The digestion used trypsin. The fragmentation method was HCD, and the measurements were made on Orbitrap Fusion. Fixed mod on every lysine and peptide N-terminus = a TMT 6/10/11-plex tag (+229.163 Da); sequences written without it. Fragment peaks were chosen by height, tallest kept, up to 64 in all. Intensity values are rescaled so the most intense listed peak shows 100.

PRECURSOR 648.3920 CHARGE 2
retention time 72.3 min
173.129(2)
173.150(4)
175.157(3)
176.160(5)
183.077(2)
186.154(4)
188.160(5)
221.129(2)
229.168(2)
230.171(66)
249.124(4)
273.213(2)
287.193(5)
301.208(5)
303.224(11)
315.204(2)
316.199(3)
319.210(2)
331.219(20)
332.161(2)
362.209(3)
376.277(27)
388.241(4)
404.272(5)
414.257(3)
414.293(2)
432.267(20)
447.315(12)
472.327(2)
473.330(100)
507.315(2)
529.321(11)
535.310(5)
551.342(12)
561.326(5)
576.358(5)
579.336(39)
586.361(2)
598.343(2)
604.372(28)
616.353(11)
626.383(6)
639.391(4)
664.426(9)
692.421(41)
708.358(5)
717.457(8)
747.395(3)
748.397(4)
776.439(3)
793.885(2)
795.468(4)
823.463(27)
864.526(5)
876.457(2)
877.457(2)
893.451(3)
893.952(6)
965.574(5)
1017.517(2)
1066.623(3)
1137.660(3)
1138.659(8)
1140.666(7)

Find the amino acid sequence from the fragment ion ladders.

Precursor: m/z 648.3920; charge: 2+; neutral mass: 1294.769 Da.

y ladder from the C-terminus, baseline water + proton = 19.018:
y1 376.277: +357.259 = K(+229.16)
y2 473.330: +97.053 = P
y3 604.372: +131.042 = M
y4 717.457: +113.085 = L/I
y5 864.526: +147.069 = F
y6 965.574: +101.048 = T
Delta (MH+ - last y): 330.20 = T with the terminal +229.16

b-ion series, N-terminus onward, starting at 1.007 (a proton):
b1 331.219: +330.212 = T with the terminal +229.16
b2 432.267: +101.048 = T
b3 579.336: +147.069 = F
b4 692.421: +113.085 = L/I
b5 823.463: +131.042 = M
Between the last b ion and the whole peptide (MH+ - H2O): 454.30 = possibly K(+229.16) + P

TTFIMPK is the matched peptide, and its calculated mass is 1294.772 Da. Note that the steps do not separate L from I.

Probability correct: 99%
What each peak is: {"y1": 376.277, "y2": 473.330, "y3": 604.372, "y4": 717.457, "y5": 864.526, "y6": 965.574, "b1": 331.219, "b2": 432.267, "b3": 579.336, "b4": 692.421, "b5": 823.463, "y3-18": 586.361, "b2-18": 414.257, "b3-18": 561.326, "a1": 303.224, "a2": 404.272, "a3": 551.342, "a4": 664.426, "a5": 795.468, "prec-18^2+": 639.391, "int. TF-28": 221.129, "int. TF": 249.124, "int. TFI": 362.209, "whole tag": 230.171}